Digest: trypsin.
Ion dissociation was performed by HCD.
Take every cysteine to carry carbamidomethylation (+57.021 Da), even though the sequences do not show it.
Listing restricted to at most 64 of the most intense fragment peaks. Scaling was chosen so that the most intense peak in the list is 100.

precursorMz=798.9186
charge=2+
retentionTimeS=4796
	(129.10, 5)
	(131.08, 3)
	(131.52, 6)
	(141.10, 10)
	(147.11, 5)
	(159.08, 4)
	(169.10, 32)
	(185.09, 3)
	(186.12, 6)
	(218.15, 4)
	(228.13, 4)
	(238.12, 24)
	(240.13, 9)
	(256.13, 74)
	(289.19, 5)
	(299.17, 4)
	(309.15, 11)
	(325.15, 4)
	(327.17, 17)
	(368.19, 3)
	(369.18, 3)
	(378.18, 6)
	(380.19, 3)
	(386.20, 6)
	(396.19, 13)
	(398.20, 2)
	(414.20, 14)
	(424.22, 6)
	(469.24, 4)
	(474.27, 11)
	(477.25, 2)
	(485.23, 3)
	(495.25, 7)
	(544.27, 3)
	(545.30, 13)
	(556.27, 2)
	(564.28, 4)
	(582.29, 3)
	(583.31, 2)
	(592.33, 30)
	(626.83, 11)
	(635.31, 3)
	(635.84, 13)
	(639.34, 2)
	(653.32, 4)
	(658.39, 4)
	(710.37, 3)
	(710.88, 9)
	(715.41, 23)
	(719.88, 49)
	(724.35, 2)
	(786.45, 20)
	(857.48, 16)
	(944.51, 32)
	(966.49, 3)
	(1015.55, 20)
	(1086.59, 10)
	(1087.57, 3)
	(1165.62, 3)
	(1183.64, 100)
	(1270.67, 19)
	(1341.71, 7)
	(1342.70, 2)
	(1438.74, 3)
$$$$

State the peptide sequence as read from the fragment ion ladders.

For precursor m/z 798.9186 and charge 2+: neutral mass 1595.823 Da.

y ladder, read from the C-terminal end, beginning with water plus a proton (19.018):
y1 147.11: +128.09 = K
y2 218.15: +71.04 = A
y3 289.19: +71.04 = A
y5 474.27: +185.08 = possibly A + N, or G + Q
y6 545.30: +71.03 = A
y7 658.39: +113.09 = L/I
y8 715.41: +57.02 = G
y9 786.45: +71.04 = A
y10 857.48: +71.03 = A
y11 944.51: +87.03 = S
y12 1015.55: +71.04 = A
y13 1086.59: +71.04 = A
y14 1183.64: +97.05 = P
y15 1270.67: +87.03 = S
y16 1341.71: +71.04 = A
Final y -> MH+: 255.12 = an unread stretch

b ladder, starting at 1.007 for a proton, read from the N-terminus:
b2 159.08: +158.07 = possibly A + S, or G + T
b3 256.13: +97.05 = P
b4 327.17: +71.04 = A
b5 414.20: +87.03 = S
b7 582.29: +168.09 = possibly A + P
b8 653.32: +71.03 = A

So far the sequence reads (158.07 Da)PASPAASAAGLA(185.08 Da)AAK, with masses in place of the unread parts. Leu and Ile weigh the same, so both are written L.

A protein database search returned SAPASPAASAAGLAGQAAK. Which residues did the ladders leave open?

158.07 Da is SA, whose residues add up to 158.069.
185.08 Da is GQ, whose residues add up to 185.080.
Whole peptide: calculated 1595.827 Da, measured 1595.823.

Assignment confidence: confident
What each peak is: 129.10: y1-H2O; 131.08: a2; 141.10: internal AP-CO; 147.11: y1; 159.08: b2; 169.10: internal AP; 185.09: internal SP; 218.15: y2; 228.13: a3; 238.12: b3-H2O; 240.13: internal APA; 256.13: b3; 289.19: y3; 299.17: a4; 309.15: b4-H2O; 327.17: b4; 386.20: a5; 396.19: b5-H2O; 398.20: internal PAASA; 414.20: b5; 424.22: internal PASPA; 469.24: internal PAASAA; 474.27: y5; 495.25: internal PASPAA; 545.30: y6; 564.28: b7-H2O; 582.29: b7; 592.33: y14^2+; 626.83: y15-H2O^2+; 635.31: b8-H2O; 635.84: y15^2+; 653.32: b8; 658.39: y7; 710.88: y17-H2O^2+; 715.41: y8; 719.88: y17^2+; 786.45: y9; 857.48: y10; 944.51: y11; 1015.55: y12; 1086.59: y13; 1183.64: y14; 1270.67: y15; 1341.71: y16